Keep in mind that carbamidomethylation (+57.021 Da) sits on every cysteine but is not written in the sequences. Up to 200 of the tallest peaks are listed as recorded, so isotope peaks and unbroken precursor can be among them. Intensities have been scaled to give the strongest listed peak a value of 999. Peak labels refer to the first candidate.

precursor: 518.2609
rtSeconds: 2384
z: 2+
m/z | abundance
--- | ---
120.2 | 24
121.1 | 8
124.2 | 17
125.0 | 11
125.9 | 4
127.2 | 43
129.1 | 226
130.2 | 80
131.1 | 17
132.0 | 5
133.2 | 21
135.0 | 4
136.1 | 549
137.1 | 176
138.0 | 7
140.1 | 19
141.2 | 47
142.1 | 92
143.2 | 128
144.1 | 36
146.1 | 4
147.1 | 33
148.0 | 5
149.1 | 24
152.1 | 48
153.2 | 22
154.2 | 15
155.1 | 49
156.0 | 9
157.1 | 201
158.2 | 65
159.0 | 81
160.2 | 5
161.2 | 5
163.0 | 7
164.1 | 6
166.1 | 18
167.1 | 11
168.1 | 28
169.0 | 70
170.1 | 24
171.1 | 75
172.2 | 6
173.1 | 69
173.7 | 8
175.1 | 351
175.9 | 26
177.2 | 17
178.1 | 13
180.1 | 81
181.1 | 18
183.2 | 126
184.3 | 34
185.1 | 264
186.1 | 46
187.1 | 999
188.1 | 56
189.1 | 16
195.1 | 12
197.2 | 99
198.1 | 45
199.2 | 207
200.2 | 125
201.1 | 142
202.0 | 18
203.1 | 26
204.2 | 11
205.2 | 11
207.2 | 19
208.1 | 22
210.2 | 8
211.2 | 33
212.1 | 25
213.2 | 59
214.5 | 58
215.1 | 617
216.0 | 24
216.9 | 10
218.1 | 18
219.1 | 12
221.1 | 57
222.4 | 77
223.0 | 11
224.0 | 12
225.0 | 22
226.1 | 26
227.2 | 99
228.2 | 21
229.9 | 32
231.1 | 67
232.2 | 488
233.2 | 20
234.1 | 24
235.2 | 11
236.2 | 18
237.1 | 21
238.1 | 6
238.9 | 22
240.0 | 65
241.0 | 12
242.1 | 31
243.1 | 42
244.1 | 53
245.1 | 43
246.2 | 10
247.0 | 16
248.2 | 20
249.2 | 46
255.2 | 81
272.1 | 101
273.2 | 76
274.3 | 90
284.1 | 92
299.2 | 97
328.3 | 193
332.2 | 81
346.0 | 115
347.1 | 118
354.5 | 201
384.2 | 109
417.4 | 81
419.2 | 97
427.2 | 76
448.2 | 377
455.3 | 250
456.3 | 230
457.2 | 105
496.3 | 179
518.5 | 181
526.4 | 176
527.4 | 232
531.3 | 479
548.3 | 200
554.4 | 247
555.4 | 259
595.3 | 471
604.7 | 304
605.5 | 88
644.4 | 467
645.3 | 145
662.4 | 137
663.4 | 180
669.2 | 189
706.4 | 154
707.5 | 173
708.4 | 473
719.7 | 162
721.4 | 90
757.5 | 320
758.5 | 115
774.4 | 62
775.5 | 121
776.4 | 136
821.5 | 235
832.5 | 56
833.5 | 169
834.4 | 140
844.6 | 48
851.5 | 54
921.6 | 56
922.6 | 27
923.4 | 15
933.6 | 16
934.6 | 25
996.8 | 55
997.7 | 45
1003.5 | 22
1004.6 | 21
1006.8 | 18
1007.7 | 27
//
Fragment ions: 157.1 is y1-H2O; 175.1 is y1; 187.1 is a2; 215.1 is b2; 232.2 is y2; 328.3 is b3; 347.1 is y3; 448.2 is y4; 595.3 is y5; 708.4 is y6; 776.4 is a7; 821.5 is y7; 833.5 is a8
Putative peptide: DVLLM[Oxidation]TDGR, 0.99
Modified residues: oxidation on M5
Formula: C42H74N12O16S
Calculated monoisotopic mass: 1034.5066 Da
Precursor mass error: +0.6 ppm
Bond coverage: 7 of 8
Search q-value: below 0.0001
Organism: Mycolicibacterium smegmatis
Precursor neutral mass: 1034.507 Da

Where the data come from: Origin (species): Mycolicibacterium smegmatis. The sample: material: whole cells; medium: Middlebrook 7H9; time: mid-exponential phase (OD600 0.8); genotype: wild type. Peptides were produced with trypsin as the protease. The experiment used Orbitrap Fusion as its mass spectrometer. Fragment tolerance: 0.5 m/z.